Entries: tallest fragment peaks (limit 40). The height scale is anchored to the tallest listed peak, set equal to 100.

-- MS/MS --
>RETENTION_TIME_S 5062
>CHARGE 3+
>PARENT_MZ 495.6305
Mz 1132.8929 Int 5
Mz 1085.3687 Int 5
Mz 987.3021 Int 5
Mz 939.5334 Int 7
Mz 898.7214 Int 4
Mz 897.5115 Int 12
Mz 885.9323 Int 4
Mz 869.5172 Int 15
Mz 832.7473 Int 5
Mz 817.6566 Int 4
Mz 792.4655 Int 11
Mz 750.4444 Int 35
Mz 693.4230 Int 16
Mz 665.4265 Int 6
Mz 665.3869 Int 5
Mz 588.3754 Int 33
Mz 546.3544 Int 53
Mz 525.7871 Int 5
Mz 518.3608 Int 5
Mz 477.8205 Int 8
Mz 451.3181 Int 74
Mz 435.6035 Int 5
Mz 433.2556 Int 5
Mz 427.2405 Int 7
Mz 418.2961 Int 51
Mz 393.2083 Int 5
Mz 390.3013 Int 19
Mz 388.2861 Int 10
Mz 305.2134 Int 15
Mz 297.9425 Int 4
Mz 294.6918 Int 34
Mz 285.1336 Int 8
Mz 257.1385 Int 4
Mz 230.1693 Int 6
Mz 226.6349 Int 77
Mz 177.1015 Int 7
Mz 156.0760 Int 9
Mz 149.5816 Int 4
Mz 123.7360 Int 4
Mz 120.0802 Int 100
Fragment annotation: y1 451.3181, y2 588.3754, y2(2+) 294.6918, y4 792.4655, y5 939.5334, b1 418.2961, b2 546.3544, b3 693.4230, b4 750.4444, b5 897.5115, y6-NH3(2+) 525.7871, a1 390.3013, a2 518.3608, a3 665.4265, a5 869.5172, int. FH-CO 257.1385, int. FH 285.1336, imm F 120.0802, intact tag 305.2134
Peptide: (+304.21)-IQFGFHK(+304.21)
Conf.: 0.99
PTMs: a TMTpro tag on the N-terminus and a TMTpro tag on K7
Calculated monoisotopic mass: 1483.8797 Da
Backbone bonds with an ion: 6 of 6
Species: Mus musculus
Neutral mass: 1483.870 Da
Residues the ladder does not order: none

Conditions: The sample is from Mus musculus. Sample conditions: material: tibialis anterior muscle; fraction: 42. The sample was digested using trypsin. Spectra were acquired by HCD fragmentation; the instrument was Orbitrap Exploris 480.